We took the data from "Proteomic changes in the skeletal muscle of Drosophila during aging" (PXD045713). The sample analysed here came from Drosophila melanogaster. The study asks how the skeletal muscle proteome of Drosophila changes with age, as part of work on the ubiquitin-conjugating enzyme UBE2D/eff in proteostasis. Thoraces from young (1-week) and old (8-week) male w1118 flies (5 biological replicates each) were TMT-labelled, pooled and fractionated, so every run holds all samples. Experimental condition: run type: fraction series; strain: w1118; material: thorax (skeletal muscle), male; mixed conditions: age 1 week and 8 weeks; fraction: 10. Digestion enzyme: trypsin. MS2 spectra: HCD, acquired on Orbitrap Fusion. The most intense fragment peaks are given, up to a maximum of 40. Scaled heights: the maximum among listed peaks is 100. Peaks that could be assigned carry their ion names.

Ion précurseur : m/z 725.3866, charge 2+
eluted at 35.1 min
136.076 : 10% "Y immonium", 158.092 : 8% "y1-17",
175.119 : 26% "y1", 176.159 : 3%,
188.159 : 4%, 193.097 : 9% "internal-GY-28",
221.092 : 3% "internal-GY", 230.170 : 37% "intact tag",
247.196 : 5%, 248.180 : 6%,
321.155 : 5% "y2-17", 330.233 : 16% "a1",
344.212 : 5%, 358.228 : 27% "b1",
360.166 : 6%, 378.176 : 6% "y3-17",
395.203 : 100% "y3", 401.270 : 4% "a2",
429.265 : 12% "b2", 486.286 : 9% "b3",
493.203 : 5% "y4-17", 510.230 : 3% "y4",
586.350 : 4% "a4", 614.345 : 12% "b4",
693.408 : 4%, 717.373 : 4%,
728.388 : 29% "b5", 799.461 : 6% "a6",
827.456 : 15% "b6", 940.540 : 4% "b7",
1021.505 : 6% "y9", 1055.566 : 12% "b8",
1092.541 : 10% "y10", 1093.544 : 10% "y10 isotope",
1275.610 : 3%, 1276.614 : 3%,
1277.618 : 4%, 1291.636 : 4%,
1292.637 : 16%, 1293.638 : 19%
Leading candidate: (tmt)-QAGQNVIDGYR, 99%
Modifications: a TMT 6/10/11-plex tag on the N-terminus
Elemental formula: C59[13C]4H101N18[15N]O20
Theoretical neutral mass: 1448.7575 Da
Matched intensity: 82%
Bonds covered: 9 of 10
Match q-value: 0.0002
Protein: Muscle-specific protein 300 kDa (Msp300, M9MRD1)
Protein positions: 6811-6821
Neutral mass: 1448.759 Da
Order taken from the database: G9-Y10